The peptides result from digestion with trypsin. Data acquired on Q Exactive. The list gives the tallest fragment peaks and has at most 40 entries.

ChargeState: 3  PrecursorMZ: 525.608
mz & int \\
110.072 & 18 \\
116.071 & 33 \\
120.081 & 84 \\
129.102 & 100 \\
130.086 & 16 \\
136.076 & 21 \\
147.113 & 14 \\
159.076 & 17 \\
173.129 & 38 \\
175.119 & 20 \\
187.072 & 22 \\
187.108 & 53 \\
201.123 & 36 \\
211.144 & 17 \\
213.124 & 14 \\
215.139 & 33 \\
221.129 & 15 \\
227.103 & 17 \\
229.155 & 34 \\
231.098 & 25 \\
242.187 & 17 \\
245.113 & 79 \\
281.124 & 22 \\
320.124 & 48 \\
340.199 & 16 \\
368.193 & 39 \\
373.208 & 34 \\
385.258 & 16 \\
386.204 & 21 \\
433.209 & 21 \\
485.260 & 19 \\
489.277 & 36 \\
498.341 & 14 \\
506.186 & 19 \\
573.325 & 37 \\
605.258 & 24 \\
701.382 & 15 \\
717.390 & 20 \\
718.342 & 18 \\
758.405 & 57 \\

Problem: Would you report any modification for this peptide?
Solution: No reportable modification.

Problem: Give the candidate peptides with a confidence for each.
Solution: ADVDGFLVGGASLKPE
Match probability: 0.99

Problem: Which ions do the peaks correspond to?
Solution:
immonium F: 120.081
y2: 245.113
y8: 758.405
y3 2+: 187.108
internal-DGF: 320.124
y5: 573.325
y3: 373.208
b6: 605.258
b2: 187.072
internal-DGFL: 433.209
b7: 718.342
a2: 159.076
y2-H2O: 227.103
y7: 701.382

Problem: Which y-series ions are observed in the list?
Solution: y2, y3, y5, y7 and y8.

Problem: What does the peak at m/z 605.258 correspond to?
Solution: The peak at m/z 605.258 is the ion b6, which here means the first 6 residues (ADVDGF), charge 1+.